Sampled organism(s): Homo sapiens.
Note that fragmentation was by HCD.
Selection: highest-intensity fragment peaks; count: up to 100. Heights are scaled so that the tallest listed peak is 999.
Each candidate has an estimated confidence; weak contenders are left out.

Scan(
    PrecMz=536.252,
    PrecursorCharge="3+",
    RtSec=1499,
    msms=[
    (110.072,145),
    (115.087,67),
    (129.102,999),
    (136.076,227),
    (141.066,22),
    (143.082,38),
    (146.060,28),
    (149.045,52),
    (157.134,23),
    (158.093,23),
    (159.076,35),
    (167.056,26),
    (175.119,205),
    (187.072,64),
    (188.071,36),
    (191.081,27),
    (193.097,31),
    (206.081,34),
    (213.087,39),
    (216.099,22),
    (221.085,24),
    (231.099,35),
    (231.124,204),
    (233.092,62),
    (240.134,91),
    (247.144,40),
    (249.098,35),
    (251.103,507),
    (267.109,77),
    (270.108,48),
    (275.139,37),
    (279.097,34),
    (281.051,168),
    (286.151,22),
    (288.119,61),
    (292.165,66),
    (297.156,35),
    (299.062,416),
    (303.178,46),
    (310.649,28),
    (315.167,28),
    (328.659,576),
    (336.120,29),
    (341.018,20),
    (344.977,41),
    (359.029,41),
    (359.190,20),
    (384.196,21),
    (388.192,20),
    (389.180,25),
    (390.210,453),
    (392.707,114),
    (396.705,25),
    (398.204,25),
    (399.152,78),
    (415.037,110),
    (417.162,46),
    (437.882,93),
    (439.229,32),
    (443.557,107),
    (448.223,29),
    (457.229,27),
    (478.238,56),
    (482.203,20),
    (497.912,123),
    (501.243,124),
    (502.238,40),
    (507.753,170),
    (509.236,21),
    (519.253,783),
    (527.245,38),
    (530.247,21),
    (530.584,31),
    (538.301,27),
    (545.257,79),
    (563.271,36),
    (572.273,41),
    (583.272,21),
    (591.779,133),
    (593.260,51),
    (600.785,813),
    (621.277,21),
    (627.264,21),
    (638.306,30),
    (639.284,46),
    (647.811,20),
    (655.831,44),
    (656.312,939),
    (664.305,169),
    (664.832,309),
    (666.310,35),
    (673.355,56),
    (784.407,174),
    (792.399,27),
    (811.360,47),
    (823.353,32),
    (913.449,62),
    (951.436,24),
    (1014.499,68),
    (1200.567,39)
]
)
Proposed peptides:
#1 DYKGETEKHESQR: very strong
PTMs: none
Monoisotopic mass: 1605.7383 Da
Cleavages seen: 12 of 12
Protein's organism: Homo sapiens
Neutral mass: 1605.734 Da
Residues the ladder does not order: none
Fragment annotation: immonium H 110.072; immonium Y 136.076; y1-NH3 158.093; int(GE-CO) 159.076; y1 175.119; int(GE) 187.072; int(ET-H2O) 213.087; int(SQ) 216.099; int(ET) 231.099; int(HE-H2O) 249.098; a2 251.103; int(HE) 267.109; int(GET-H2O) 270.108; b2 279.097; y2-NH3 286.151; int(GET) 288.119; int(YK) 292.165; int(KGE-H2O) 297.156; y2 303.178; int(KGE) 315.167; y5²⁺ 328.659; y6-NH3²⁺ 384.196; b3-H2O 389.180; y3 390.210; y6²⁺ 392.707; int(GETE) 417.162; y11³⁺ 443.557; y7-H2O²⁺ 448.223; y7²⁺ 457.229; int(HESQ) 482.203; y12³⁺ 497.912; y4-H2O 501.243; y8²⁺ 507.753; y4 519.253; precursor-H2O³⁺ 530.247; precursor-NH3³⁺ 530.584; y9-H2O²⁺ 563.271; y9²⁺ 572.273; y10-H2O²⁺ 591.779; b5 593.260; y10²⁺ 600.785; y5-H2O 638.306; y5-NH3 639.284; y11-H2O²⁺ 655.831; y5 656.312; y11²⁺ 664.832; y6 784.407; b7 823.353; y7 913.449; b8 951.436; y8 1014.499; y10 1200.567